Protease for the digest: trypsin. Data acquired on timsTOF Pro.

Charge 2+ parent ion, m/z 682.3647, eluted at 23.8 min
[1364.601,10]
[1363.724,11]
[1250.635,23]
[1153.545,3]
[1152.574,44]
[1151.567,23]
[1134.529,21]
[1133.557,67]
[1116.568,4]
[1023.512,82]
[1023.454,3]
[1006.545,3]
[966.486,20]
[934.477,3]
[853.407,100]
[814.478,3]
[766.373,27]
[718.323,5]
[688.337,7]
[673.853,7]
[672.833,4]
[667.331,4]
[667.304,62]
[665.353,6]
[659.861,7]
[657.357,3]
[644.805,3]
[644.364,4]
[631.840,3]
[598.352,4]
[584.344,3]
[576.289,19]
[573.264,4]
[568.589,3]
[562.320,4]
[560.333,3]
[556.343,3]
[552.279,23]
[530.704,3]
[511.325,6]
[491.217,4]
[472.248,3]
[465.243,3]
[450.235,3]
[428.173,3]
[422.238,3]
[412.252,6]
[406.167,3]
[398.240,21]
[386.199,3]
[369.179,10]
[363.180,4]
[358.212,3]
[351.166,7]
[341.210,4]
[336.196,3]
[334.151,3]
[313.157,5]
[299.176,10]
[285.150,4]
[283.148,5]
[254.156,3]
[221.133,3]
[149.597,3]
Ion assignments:
- 552.279: y4
- 667.304: y5
- 766.373: y6
- 853.407: y7
- 966.486: y8
- 1023.512: y9
- 1151.567: y10
- 576.289: y10^2
- 1250.635: y11
- 398.240: b4
- 511.325: b5
- 598.352: b6
- 1133.557: y10-H2O
- 1134.529: y10-NH3
- 673.853: precursor-NH3^2
- 1363.724: precursor
- 491.217: int(VDEF)
Proposed peptide: IVQGLSVDEFTR [very high]
Modifications: none | Formula: C60H98N16O20 | Calculated monoisotopic mass: 1362.7143 Da | Precursor error: +0.4 ppm | Share of listed intensity explained: 69% | Bonds covered: 8 of 11 | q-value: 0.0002 | Order not fixed by the main ion series: E9-R12